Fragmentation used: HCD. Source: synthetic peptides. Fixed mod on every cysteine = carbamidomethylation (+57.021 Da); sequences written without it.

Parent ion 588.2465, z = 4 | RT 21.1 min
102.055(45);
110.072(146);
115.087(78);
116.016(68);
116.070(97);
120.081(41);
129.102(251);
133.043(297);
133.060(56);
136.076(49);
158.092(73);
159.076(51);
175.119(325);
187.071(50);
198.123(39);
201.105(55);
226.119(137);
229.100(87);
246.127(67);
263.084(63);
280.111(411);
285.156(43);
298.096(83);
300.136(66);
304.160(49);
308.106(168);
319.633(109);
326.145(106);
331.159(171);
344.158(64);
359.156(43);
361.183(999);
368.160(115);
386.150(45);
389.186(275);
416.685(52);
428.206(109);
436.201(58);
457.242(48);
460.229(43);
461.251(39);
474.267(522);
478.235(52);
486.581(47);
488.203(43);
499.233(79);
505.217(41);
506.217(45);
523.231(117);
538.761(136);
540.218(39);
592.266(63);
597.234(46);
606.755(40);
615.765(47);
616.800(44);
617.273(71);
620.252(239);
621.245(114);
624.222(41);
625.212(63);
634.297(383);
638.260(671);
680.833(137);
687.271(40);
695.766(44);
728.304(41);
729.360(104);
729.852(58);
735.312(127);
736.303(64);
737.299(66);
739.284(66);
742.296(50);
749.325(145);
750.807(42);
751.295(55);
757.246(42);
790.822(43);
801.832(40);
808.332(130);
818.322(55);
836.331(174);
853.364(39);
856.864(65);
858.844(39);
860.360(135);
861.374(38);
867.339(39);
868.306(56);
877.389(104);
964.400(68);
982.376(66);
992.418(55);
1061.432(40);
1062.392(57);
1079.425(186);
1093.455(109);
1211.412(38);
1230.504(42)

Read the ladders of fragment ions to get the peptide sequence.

Neutral precursor mass: 2348.957 Da, from m/z 588.2465 at charge 4+.

We read the y series from the C-terminus, starting from water plus a proton (19.018):
y1 175.119: +156.101 = R
y2 304.160: +129.041 = E
y3 361.183: +57.023 = G
y4 474.267: +113.084 = L/I
y5 634.297: +160.030 = C(+57.02)
y6 749.325: +115.028 = D
y7 877.389: +128.064 = Q
y8 992.418: +115.029 = D
y9 1093.455: +101.037 = T
From the last y ion up to MH+: 1256.51 = an unassigned stretch

Start at 1.007 (a proton) and follow the b series from the N-terminus:
b2 308.106: +307.099 = a mass that would fit C(+57.02) + F
b3 436.201: +128.095 = K
b4 523.231: +87.030 = S
b5 638.260: +115.029 = D
b6 735.312: +97.052 = P

Between the cleavages of b 735.312 and y 1093.455, by the precursor mass: 522.20 = an unassigned stretch

Partial sequence: <307.099>KSDP<522.20>TDQDCLGER. Leu and Ile weigh the same, so both are written L.

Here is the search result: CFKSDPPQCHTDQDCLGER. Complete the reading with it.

The gap of 307.099 is C[+57.0215]F, calculated 307.099.
The gap of 522.20 is PQC[+57.0215]H, calculated 522.201.
Calculated mass 2348.957 Da; observed 2348.957 Da.

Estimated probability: 99%
Peaks accounted for: y1 (175.119), y2 (304.160), y3 (361.183), y4 (474.267), y5 (634.297), y6 (749.325), y7 (877.389), y8 (992.418), y9 (1093.455), y10++ (615.765), y13++ (808.332), y14++ (856.864), b2 (308.106), b3 (436.201), b4 (523.231), b5 (638.260), b5++ (319.633), b6 (735.312), b6++ (368.160), b7++ (416.685), b12++ (737.299), b14++ (858.844), y1-NH3 (158.092), y3-NH3 (344.158), y4-NH3 (457.242), y5-NH3 (617.273), y7-NH3 (860.360), y10-H2O++ (606.755), y12-H2O++ (750.807), y12-NH3++ (751.295), b4-H2O (505.217), b5-H2O (620.252), b6-H2O++ (359.156), b18-H2O++ (1079.425), a1 (133.043), a2 (280.111), internal GE-CO (159.076), internal GE (187.071), internal PQ-CO (198.123), internal PQ (226.119), internal CH (298.096), internal KSD (331.159), internal PQC (386.150), internal PQCHTD (739.284), immonium E (102.055), immonium H (110.072), immonium F (120.081)